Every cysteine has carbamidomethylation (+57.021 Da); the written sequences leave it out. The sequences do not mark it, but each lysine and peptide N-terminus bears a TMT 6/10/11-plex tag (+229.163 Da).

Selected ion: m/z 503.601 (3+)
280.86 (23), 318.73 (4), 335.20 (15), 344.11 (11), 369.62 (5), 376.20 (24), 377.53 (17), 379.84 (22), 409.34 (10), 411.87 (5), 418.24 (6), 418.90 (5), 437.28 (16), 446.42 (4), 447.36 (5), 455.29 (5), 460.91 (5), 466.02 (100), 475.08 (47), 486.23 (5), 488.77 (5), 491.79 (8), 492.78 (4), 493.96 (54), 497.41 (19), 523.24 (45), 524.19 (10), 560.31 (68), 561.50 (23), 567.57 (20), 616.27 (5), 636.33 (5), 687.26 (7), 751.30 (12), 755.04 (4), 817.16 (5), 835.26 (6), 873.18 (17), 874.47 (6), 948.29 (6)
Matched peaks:
318.73 → y5++
344.11 → b5++
376.20 → y3 or y6++
379.84 → b6++
411.87 → y7++
437.28 → b7++
447.36 → y8++
488.77 → y9-H2O++
493.96 → b8++
523.24 → y4
524.19 → y4 M+1
567.57 → b9++
616.27 → b4
636.33 → y5
687.26 → b5
751.30 → y6
873.18 → b7
Call: GEVTAADLFNSR [almost certain]
Mods: only the fixed ones
Molecular formula: C62[13C]4H106N17[15N]O22
Matched intensity: 40%
Protein match: Epiplakin (EPPK1, P58107)
Protein positions: 1852-1863
Species: Homo sapiens
Neutral mass: 1507.781 Da
Stretches of unproven order: G1-T4, N10-R12

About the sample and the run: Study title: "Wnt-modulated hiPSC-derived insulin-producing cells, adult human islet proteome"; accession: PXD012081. Sampled organism(s): Homo sapiens. Digested with trypsin. How were the spectra acquired? On Orbitrap Fusion, using CID. Fragment masses are of low resolution, good to about 0.5 m/z.